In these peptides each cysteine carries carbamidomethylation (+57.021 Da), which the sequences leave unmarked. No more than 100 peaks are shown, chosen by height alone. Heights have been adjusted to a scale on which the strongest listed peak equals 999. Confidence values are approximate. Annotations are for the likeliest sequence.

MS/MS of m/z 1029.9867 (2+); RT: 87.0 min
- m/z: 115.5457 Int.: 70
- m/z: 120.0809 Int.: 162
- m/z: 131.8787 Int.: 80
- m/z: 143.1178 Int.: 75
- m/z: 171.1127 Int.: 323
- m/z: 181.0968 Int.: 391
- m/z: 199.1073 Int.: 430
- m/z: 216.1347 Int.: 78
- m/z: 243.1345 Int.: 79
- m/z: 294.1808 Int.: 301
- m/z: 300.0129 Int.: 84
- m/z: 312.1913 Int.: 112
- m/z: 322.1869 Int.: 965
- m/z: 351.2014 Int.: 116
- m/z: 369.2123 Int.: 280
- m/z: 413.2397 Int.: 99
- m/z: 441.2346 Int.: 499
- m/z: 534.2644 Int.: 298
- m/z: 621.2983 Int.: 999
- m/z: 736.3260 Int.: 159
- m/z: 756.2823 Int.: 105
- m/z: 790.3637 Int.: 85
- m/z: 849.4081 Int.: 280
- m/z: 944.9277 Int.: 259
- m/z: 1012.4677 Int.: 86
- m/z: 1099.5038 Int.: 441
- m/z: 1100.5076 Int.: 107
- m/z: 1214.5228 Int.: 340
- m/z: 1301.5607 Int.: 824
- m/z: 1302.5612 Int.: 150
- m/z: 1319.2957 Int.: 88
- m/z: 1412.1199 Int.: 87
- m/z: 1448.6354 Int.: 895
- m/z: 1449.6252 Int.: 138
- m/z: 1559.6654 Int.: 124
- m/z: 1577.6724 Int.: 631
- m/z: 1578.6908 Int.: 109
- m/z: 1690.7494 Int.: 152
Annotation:
322.1869	y2+
534.2644	y4+
621.2983	y5+
736.3260	y6+
849.4081	y7+
1012.4677	y8+
1099.5038	y9+
1214.5228	y10+
1301.5607	y11+
1448.6354	y12+
1577.6724	y13+
1690.7494	y14+
944.9277	y16++
171.1127	b2+
369.2123	b4+
1559.6654	y13-H2O+
351.2014	b4-H2O+
143.1178	a2+
181.0968	internal PT-H2O
199.1073	internal PT
243.1345	internal LE
294.1808	internal LPT-H2O
312.1913	internal LPT
441.2346	internal PTLE
120.0809	immonium F
1100.5076	y9+ 13C
1302.5612	y11+ 13C
Top candidate: GLPTLEFSDSYLDSPDFR [0.99]
Modified residues: none | Elemental formula: C93H135N21O32 | Monoisotopic mass: 2057.9582 Da | Share of listed intensity explained: 90% | Bonds covered: 13 of 17 | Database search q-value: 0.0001 | Taxon: Mus musculus | Stretches of unproven order: G1-L2, P3-T4, P15-D16, F17-R18

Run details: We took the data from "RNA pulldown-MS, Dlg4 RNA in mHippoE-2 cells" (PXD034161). Taxon: Mus musculus. The sample: strain: mHippoE-2; material: hippocampal cell line lysate; extract: RNA pulldown, streptavidin-agarose, biotin elution. Digestion of the proteins employed trypsin. Note that the instrument was Q Exactive HF.